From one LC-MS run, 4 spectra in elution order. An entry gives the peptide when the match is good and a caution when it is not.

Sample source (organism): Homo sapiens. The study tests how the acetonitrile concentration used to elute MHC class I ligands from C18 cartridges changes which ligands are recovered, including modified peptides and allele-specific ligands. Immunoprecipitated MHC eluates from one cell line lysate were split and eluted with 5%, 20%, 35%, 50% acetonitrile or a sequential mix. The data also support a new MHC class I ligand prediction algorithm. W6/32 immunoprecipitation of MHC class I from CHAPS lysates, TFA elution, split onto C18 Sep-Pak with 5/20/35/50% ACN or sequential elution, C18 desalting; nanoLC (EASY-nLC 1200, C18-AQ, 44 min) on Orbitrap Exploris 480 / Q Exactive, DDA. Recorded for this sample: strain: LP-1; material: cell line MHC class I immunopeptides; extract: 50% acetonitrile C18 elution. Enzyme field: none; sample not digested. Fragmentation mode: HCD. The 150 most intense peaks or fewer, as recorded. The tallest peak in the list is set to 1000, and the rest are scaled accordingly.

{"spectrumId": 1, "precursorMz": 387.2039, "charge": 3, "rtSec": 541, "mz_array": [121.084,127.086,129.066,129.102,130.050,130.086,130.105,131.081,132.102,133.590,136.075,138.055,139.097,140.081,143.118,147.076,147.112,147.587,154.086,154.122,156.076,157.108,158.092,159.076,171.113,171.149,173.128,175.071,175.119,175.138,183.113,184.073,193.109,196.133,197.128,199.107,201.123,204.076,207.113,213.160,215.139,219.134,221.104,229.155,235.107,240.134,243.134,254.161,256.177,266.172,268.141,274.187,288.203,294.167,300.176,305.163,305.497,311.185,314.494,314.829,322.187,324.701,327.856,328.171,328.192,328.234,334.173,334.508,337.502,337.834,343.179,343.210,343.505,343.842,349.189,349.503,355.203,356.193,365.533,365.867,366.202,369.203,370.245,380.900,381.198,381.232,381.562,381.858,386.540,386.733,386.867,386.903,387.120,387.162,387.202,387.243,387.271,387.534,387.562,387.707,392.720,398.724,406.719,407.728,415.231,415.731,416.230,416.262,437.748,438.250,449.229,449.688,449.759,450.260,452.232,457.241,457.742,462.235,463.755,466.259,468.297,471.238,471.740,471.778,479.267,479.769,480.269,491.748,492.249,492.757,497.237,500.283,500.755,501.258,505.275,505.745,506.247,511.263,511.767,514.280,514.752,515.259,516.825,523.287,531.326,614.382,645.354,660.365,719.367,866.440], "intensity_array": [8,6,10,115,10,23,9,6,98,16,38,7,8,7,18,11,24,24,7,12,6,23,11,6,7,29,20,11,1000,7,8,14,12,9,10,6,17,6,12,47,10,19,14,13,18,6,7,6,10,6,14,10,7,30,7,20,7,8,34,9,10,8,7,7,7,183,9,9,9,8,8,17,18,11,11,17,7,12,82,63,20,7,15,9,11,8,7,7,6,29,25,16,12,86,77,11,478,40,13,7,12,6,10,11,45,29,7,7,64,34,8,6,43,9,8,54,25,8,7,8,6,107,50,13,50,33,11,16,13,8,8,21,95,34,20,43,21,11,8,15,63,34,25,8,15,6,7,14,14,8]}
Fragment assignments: no ion series assigned
What it could be: unidentified

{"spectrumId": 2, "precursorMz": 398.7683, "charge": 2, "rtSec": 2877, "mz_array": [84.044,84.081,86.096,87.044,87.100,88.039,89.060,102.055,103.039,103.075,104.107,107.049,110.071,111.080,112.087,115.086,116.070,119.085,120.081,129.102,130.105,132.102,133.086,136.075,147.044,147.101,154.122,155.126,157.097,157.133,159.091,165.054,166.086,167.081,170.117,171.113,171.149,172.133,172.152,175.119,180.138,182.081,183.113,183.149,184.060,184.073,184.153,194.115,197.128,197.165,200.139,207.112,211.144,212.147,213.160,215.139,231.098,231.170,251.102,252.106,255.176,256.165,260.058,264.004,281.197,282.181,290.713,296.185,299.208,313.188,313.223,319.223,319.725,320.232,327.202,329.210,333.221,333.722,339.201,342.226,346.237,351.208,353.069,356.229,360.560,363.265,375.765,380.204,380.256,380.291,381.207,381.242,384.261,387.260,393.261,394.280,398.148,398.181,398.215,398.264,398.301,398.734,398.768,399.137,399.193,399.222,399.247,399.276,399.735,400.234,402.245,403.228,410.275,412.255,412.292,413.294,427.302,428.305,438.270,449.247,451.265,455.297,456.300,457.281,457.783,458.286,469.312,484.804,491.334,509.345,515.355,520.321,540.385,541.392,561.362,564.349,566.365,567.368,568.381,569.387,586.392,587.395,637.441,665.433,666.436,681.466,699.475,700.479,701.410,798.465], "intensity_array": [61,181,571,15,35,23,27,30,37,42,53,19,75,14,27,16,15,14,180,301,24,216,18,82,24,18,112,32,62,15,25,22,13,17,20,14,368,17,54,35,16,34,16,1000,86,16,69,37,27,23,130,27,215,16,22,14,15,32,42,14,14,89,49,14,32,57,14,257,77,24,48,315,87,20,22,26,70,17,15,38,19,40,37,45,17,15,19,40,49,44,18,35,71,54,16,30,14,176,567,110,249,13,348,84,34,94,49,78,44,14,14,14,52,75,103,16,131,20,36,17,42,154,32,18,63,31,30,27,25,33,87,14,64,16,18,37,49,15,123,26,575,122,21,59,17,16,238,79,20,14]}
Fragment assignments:
- 84.081: K-NH3 immonium
- 86.096: L/I immonium
- 87.100: L/I immonium isotope
- 129.102: internal VG-CO
- 130.105: internal VG-CO isotope
- 132.102: y1
- 157.097: internal VG
- 183.149: a2
- 184.153: a2 isotope
- 197.128: b4-NH3^2+
- 200.139: internal AK
- 211.144: b2
- 212.147: b2 isotope
- 213.160: y2-H2O
- 231.170: y2
- 255.176: b5^2+
- 256.165: internal VGV
- 282.181: b3
- 299.208: internal AKV
- 313.223: internal IAK
- 333.221: b7^2+
- 333.722: b7^2+ isotope
- 356.229: internal AKVG
- 384.261: internal KVGV
- 387.260: y4
- 398.768: prec^2+
- 410.275: b4
- 412.292: internal IAKV
- 413.294: internal IAKV isotope
- 491.334: b5-H2O
- 509.345: b5
- 515.355: y5
- 566.365: b6
- 567.368: b6 isotope
- 586.392: y6
- 587.395: y6 isotope
- 637.441: a7
- 665.433: b7
- 666.436: b7 isotope
- 699.475: y7
- 700.479: y7 isotope
What it could be:
- PIAKVGVL (confidence 99%)

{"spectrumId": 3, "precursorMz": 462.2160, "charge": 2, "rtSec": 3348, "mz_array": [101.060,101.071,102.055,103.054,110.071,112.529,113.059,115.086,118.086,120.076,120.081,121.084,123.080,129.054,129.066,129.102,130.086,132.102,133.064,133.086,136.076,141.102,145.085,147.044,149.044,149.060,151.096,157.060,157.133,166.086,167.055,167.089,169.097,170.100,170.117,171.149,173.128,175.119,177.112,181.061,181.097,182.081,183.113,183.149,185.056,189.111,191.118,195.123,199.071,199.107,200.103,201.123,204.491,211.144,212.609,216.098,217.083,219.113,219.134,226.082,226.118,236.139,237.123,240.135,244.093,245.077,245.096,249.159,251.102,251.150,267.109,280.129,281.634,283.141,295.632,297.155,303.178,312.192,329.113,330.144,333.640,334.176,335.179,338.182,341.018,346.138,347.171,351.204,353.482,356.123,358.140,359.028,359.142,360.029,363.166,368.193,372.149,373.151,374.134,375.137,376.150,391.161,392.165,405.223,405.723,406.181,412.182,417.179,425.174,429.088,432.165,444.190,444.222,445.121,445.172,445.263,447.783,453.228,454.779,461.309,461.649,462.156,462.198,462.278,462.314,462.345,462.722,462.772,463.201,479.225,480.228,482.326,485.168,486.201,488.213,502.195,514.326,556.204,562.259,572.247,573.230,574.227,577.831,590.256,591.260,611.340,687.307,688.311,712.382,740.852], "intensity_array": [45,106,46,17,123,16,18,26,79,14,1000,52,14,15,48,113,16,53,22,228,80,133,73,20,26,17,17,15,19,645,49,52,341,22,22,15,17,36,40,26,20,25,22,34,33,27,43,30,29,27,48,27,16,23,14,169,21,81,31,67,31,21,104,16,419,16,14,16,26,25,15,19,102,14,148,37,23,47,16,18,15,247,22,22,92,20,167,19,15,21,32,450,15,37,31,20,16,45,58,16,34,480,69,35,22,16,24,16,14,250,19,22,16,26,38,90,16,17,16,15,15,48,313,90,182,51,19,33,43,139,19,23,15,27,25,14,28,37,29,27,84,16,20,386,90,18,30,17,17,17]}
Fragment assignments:
- 101.071: Q immonium
- 102.055: E immonium
- 120.081: F immonium
- 121.084: F immonium isotope
- 141.102: internal PA-CO
- 166.086: y1
- 167.089: y1 isotope
- 169.097: internal PA
- 170.100: internal PA isotope
- 200.103: internal AQ
- 216.098: a2
- 219.113: y2-H2O
- 226.082: b2-H2O
- 226.118: internal QP
- 237.123: y2
- 244.093: b2
- 245.096: b2 isotope
- 297.155: internal AQP
- 334.176: y3
- 335.179: y3 isotope
- 347.171: internal FAQ
- 363.166: a3
- 368.193: internal AQPA
- 373.151: b3-H2O
- 374.134: b3-NH3
- 375.137: b3-NH3 isotope
- 391.161: b3
- 392.165: b3 isotope
- 444.190: b4-H2O
- 444.222: y4-H2O
- 445.172: b4-NH3
- 562.259: a5
- 572.247: b5-H2O
- 573.230: b5-NH3
- 590.256: b5
- 591.260: b5 isotope
- 687.307: b6
- 688.311: b6 isotope
What it could be:
- NEFAQPAF (confidence 95%)

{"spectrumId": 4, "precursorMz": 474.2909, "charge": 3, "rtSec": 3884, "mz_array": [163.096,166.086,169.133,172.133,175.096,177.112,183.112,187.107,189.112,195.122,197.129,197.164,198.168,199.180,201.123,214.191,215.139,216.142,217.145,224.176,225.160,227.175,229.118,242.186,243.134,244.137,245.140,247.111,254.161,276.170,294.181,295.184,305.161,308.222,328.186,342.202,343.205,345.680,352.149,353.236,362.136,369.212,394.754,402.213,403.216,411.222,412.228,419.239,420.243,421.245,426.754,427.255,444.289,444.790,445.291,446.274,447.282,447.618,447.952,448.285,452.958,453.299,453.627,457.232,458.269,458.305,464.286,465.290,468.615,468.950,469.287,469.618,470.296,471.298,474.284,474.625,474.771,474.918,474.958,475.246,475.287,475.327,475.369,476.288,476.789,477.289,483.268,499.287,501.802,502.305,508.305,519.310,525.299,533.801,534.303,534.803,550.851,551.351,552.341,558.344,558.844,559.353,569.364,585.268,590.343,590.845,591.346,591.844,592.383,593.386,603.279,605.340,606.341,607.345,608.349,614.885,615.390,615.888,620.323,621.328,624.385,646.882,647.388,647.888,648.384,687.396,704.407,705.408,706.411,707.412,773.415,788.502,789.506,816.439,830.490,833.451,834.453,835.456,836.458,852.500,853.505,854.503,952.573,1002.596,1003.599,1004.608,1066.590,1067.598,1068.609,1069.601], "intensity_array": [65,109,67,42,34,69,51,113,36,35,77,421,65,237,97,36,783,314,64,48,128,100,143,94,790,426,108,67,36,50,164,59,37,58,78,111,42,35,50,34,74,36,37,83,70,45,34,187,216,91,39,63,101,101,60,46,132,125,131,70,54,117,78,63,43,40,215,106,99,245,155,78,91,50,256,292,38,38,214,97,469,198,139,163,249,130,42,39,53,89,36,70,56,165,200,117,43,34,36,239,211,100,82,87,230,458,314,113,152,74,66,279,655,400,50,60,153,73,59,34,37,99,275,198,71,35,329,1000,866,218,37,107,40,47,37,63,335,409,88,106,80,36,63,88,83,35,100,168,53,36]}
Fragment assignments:
- 169.133: b3-H2O^2+
- 214.191: a2
- 224.176: b2-H2O
- 225.160: b2-NH3
- 242.186: b2
- 276.170: y2-H2O
- 294.181: y2
- 295.184: y2 isotope
- 353.236: y6^2+
- 394.754: y7-CH4SO^2+
- 426.754: y7^2+
- 446.274: y4-H2O
- 452.958: prec-CH4SO^3+
- 464.286: y4
- 465.290: y4 isotope
- 468.615: prec-NH3^3+
- 499.287: b9-NH3^2+
- 501.802: y9-CH4SO^2+
- 533.801: y9^2+
- 534.303: y9^2+ isotope
- 534.803: y9^2+ 2nd isotope
- 552.341: b5-NH3
- 558.344: y10-CH4SO^2+
- 558.844: y10-CH4SO^2+ isotope
- 569.364: b5
- 590.343: y10^2+
- 592.383: y5
- 593.386: y5 isotope
- 614.885: y11-CH4SO^2+
- 646.882: y11^2+
- 788.502: y7-CH4SO
- 789.506: y7-CH4SO isotope
- 852.500: y7
- 853.505: y7 isotope
- 854.503: y7 2nd isotope
- 1002.596: y9-CH4SO
- 1003.599: y9-CH4SO isotope
- 1004.608: y9-CH4SO 2nd isotope
- 1066.590: y9
What it could be:
- KILDVM(+15.99)LKGLFK (confidence 90%)